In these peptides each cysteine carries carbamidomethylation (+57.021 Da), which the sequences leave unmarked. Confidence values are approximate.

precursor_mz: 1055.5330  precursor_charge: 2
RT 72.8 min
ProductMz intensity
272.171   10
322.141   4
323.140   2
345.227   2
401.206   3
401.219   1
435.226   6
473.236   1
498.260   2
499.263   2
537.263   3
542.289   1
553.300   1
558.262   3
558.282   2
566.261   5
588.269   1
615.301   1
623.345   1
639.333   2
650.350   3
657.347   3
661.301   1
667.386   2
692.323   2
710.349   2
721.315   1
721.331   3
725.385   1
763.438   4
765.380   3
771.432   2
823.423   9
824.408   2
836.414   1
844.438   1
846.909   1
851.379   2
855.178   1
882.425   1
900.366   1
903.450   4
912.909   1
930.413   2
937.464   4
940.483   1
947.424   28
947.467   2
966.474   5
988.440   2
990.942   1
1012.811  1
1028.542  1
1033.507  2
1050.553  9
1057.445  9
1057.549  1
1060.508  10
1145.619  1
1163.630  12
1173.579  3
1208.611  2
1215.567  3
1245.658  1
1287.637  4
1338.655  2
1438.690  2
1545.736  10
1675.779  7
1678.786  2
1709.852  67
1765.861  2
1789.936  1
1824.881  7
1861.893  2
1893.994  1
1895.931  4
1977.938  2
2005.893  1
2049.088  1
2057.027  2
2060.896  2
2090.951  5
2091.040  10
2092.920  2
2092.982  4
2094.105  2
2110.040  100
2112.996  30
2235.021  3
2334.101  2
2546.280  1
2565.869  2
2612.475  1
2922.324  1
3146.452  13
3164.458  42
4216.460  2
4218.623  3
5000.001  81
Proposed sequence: ITADPPDINILPEYGNDPR
Probability: 99%
Could also be: nothing close
Modified residues: none | Precursor error: +6.4 ppm | Intensity explained: 46%
Identified fragments: y2 = 272.171, y5 = 558.262, y6 = 721.331, y8 = 947.424, y9 = 1060.508, y10 = 1173.579, y11 = 1287.637, y15 = 1709.852, y16 = 1824.881, y17 = 1895.931, b4 = 401.206, b5 = 498.260, b7 = 710.349, b8 = 823.423, b9 = 937.464, b10 = 1050.553, b11 = 1163.630, y8-NH3 = 930.413, y15-NH3++ = 846.909, b7-H2O = 692.323, b10-NH3 = 1033.507, b11-H2O = 1145.619, parent = 2110.040, int PDINI = 553.300, int PPDINI = 650.350

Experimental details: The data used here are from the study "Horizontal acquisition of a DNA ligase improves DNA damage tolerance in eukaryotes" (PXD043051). Organism of origin: Adineta vaga. Sample conditions: material: whole animal soluble protein extract. The proteins were cleaved with trypsin. Spectra from timsTOF Pro.